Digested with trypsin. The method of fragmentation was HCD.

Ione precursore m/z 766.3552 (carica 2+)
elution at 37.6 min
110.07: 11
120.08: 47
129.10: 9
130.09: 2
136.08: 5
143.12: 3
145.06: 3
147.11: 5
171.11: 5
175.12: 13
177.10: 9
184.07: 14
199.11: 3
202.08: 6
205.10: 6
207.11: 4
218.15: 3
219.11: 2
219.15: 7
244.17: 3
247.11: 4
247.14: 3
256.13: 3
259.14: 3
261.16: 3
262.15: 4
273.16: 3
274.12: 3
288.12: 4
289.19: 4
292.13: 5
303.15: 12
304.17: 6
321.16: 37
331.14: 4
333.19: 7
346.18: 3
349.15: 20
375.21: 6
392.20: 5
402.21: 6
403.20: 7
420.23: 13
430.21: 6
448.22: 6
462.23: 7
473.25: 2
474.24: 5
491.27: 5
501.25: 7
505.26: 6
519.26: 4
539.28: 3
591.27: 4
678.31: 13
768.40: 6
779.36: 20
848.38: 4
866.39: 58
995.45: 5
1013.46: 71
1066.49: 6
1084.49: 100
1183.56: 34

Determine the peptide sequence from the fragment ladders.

Since the precursor at m/z 766.3552 has charge 2+, its neutral mass is 1530.696 Da.

y-ion series, C-terminus onward, starting at 19.018 (water plus a proton):
y1 175.12: +156.10 = R
y2 262.15: +87.03 = S
y3 333.19: +71.04 = A
y4 462.23: +129.04 = E
y5 591.27: +129.04 = E
y6 678.31: +87.04 = S
y7 779.36: +101.05 = T
y8 866.39: +87.03 = S
y9 1013.46: +147.07 = F
y10 1084.49: +71.03 = A
y11 1183.56: +99.07 = V
Remainder from the last y ion to MH+: 348.14 = an unresolved gap

b series, N-terminal residue first, counted from a proton (1.007):
b2 145.06: +144.05 = possibly G + S
b3 202.08: +57.02 = G
b4 349.15: +147.07 = F
b5 448.22: +99.07 = V
b6 519.26: +71.04 = A

Together the steps give {144.05}GFVAFSTSEEASR, with each open stretch written as its mass.

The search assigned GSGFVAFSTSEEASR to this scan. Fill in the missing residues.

144.05 = GS (calculated 144.053)
Calculated mass 1530.695 Da; observed 1530.696 Da.

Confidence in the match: near certain, 99%
What each peak is:
* 120.08 = immonium F
* 143.12 = internal-VA-CO
* 145.06 = b2
* 171.11 = internal-VA
* 175.12 = y1
* 177.10 = internal-GF-CO
* 184.07 = b3-H2O
* 202.08 = b3
* 205.10 = internal-GF
* 219.11 = internal-AF
* 219.15 = internal-FV-CO
* 247.14 = internal-FV
* 262.15 = y2
* 274.12 = internal-SGF-H2O
* 288.12 = internal-EAS
* 292.13 = internal-SGF
* 321.16 = a4
* 331.14 = b4-H2O
* 333.19 = y3
* 349.15 = b4
* 430.21 = b5-H2O
* 448.22 = b5
* 462.23 = y4
* 491.27 = a6
* 501.25 = b6-H2O
* 519.26 = b6
* 591.27 = y5
* 678.31 = y6
* 779.36 = y7
* 848.38 = y8-H2O
* 866.39 = y8
* 995.45 = y9-H2O
* 1013.46 = y9
* 1066.49 = y10-H2O
* 1084.49 = y10
* 1183.56 = y11